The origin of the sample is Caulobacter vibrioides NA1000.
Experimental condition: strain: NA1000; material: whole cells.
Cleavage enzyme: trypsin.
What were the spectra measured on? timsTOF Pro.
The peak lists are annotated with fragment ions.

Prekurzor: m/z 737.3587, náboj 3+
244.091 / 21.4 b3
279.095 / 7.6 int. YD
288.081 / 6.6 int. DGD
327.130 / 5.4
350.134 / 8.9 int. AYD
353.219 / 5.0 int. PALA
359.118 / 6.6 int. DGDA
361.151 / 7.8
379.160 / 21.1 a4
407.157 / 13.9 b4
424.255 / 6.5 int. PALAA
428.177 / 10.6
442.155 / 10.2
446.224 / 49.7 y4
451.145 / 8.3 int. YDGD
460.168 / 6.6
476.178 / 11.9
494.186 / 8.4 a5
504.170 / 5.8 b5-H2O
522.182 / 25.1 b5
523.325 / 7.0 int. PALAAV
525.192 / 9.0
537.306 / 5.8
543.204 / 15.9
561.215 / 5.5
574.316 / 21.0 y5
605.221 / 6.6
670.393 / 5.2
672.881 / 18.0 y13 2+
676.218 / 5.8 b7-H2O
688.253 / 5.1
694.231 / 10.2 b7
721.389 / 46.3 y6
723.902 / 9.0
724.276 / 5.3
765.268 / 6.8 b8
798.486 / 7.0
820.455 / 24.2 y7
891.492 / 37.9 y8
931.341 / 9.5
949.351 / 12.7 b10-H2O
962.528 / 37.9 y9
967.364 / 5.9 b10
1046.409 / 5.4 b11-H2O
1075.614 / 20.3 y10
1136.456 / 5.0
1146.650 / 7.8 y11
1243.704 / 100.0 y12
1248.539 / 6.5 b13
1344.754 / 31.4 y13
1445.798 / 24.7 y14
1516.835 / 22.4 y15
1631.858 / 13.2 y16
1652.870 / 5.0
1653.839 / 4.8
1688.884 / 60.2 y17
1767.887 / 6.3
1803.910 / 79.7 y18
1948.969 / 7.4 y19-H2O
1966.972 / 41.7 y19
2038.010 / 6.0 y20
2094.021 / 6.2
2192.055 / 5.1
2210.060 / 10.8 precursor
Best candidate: N[Deamidated]GAYDGDATTPALAAVFKPSDK
ID confidence: 0.95
Modified residues: deamidation on N1; Error: +0.2 ppm; Matched intensity: 84%; Bond coverage: 17 of 21; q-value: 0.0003; Source protein: TonB-dependent receptor (CCNA_03023, A0A0H3CAJ6); Residues: 468-489; Protein's organism: Caulobacter vibrioides; Precursor neutral mass: 2209.054 Da; Order not shown by the fragments: N1-G2, P19-K22